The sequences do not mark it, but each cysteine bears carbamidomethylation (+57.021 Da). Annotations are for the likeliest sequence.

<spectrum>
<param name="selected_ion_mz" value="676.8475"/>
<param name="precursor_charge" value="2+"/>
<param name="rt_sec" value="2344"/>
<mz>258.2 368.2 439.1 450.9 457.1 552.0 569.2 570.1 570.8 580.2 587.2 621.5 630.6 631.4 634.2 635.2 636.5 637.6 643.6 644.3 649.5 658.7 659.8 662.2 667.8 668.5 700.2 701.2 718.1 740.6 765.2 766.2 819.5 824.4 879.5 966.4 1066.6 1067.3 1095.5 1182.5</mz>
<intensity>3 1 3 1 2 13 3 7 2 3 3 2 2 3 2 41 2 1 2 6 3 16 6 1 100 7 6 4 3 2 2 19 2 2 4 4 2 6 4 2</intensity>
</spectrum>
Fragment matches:
y6 635.2
y7 +M 766.2
y8 +L 879.5
y9 +S 966.4
y10 +E 1095.5
b2 +QE 258.2
b5 +ESL 587.2
b6 +M 718.1
b4-NH3 457.1
b5-H2O 569.2
b5-NH3 570.1
b6-H2O 700.2
b11-H2O 1182.5
precursor-H2O 2+ 667.8
Proposed peptides: {"QEESLMPSQAVK(+6)": "very strong"}
Mods: a heavy SILAC label on K12; Molecular formula: C50[13C]6H95N15O21S; Monoisotopic mass: 1351.6749 Da; Share of listed intensity explained: 68%; Cleavages seen: 5 of 11; Taxon: Mus musculus; Observed mass: 1351.680 Da; Order not shown by the fragments: Q1-E2, P7-K12

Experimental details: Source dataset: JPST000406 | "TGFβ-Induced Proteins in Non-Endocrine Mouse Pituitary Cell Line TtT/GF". This one is from Mus musculus. Sample conditions: strain: TtT/GF; material: cultured cells; silac mix: vehicle (light) and SB431542 TGFβ receptor I inhibitor (heavy); fraction: fraction 3. Protein cleavage by trypsin. What were the spectra measured on? LTQ Orbitrap. Expect fragment mass errors of up to 0.5 m/z.